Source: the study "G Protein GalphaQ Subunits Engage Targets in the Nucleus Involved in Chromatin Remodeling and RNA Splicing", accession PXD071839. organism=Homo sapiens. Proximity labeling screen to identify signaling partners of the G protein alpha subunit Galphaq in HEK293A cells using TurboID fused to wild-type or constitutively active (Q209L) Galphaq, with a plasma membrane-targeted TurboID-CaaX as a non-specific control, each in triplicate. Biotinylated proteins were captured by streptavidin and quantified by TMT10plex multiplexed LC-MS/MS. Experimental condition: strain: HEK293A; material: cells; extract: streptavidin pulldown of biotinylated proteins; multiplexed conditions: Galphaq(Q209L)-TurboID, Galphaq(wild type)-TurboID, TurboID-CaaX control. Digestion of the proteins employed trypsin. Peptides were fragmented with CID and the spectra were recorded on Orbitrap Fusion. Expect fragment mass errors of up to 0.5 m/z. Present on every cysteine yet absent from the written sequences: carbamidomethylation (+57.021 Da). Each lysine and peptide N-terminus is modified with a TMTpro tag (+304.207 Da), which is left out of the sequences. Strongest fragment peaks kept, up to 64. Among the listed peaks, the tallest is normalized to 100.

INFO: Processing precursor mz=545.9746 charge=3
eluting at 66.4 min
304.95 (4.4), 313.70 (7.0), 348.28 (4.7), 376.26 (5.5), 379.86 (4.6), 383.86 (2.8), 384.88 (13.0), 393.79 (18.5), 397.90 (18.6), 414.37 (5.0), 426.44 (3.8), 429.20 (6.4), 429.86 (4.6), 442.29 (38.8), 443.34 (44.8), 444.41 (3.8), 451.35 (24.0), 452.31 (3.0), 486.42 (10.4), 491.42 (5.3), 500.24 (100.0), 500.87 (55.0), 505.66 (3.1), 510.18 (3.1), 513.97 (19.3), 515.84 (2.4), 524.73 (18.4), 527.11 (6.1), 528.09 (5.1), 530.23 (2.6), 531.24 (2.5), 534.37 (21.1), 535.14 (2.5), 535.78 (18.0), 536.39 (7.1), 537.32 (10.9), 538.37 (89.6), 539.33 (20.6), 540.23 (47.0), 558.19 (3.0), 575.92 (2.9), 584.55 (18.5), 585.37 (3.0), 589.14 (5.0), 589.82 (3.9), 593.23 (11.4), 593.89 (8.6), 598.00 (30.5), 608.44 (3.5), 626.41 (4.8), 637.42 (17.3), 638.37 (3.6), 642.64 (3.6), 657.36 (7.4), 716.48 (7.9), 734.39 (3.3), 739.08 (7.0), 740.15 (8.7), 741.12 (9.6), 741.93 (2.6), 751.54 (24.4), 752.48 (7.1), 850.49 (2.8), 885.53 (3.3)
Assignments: y1 +K at 451.35, y2 +S at 538.37, y3 +V at 637.42, y4 +N at 751.54, y4^2 at 376.26, y5 +V at 850.49, y8^2 +PSC at 598.00, b1 +H at 442.29, b3 +PS at 626.41, b4^2 +C at 393.79, b5 +V at 885.53, b5^2 at 443.34, b6^2 +N at 500.24, b8^2 +VS at 593.23, b4-18^2 at 384.88, b8-18^2 at 584.55, a1 at 414.37, parent-18^3 at 540.23, y1+i at 452.31, y3+i at 638.37, y4+i at 752.48
Call: HPSCVNVSK, probability 99%
Modified residues: only the fixed ones | Molecular formula: C58[13C]14H120N16[15N]4O20S | Precursor error: -2.4 ppm | Protein match: Cell surface hyaluronidase CEMIP2 (CEMIP2, Q9UHN6) | Location: 975-983 | Observed mass: 1634.902 Da